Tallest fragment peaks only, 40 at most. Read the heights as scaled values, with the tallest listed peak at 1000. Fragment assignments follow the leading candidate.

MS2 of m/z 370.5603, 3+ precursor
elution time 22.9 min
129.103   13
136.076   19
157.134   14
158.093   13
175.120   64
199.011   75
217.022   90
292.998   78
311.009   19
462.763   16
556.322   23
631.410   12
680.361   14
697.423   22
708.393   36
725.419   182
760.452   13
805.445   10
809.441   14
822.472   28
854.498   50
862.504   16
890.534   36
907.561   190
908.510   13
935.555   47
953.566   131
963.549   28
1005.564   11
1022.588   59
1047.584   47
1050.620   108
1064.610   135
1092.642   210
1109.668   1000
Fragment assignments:
1109.67  parent
907.56  a9
725.42  b7
953.57  y9
175.12  y1
935.56  b9
708.39  b7-NH3
822.47  b8
697.42  a7
158.09  y1-NH3
805.45  b8-NH3
Best match: RRQGGLGPIR
Certainty: 0.90
Precursor mass error: +1.2 ppm; Explained intensity: 61%; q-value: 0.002; Precursor neutral mass: 1108.659 Da; Residues the ladder does not order: R2-G7

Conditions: Species of origin: Homo sapiens. Conditions of this sample: strain: ECN90 beta-cell line; material: pancreatic beta cells; treatment: interferon-alpha; fraction: odd HPLC fractions pool. Peptides analyzed as is, no protease digest. Data were collected on Q Exactive HF.